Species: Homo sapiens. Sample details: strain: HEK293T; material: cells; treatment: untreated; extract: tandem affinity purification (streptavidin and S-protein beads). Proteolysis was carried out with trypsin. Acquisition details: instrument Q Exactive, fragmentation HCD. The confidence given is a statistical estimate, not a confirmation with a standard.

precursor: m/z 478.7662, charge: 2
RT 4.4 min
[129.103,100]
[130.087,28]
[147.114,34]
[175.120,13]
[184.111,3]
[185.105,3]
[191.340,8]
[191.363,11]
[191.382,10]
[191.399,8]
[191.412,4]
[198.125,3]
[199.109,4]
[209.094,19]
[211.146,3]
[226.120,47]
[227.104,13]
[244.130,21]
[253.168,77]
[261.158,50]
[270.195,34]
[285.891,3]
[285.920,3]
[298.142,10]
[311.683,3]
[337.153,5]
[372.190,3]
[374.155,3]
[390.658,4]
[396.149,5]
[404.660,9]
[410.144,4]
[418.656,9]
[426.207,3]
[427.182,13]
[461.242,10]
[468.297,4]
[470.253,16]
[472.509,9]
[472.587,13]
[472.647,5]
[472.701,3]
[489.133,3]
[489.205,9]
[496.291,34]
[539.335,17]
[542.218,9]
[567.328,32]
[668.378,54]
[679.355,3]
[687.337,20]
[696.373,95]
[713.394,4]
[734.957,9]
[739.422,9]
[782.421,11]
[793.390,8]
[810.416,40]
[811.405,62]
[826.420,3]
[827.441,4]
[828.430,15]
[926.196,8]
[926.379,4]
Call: IRPEAENK, probability 99%
Monoisotopic mass: 955.5087 Da | Matched intensity: 69% | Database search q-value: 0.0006 | Protein: Structure-specific endonuclease subunit SLX4 (SLX4, Q8IY92) | Location: 451-458 | Order not fixed by the main ion series: I1-R2, P3-E4
Explained peaks: y1-H2O = 129.103; y1-NH3 = 130.087; y1 = 147.114; internal-PE-CO = 199.109; internal-PE-H2O = 209.094; internal-PE = 227.104; y2-NH3 = 244.130; b2-NH3 = 253.168; y2 = 261.158; b2 = 270.195; internal-PEA = 298.142; y3-H2O = 372.190; internal-PEAE = 427.182; y4 = 461.242; a4 = 468.297; precursor-NH3^2+ = 470.253; b4 = 496.291; a5 = 539.335; b5 = 567.328; a6 = 668.378; y6 = 687.337; b6 = 696.373; a7 = 782.421; b7-NH3 = 793.390; b7 = 810.416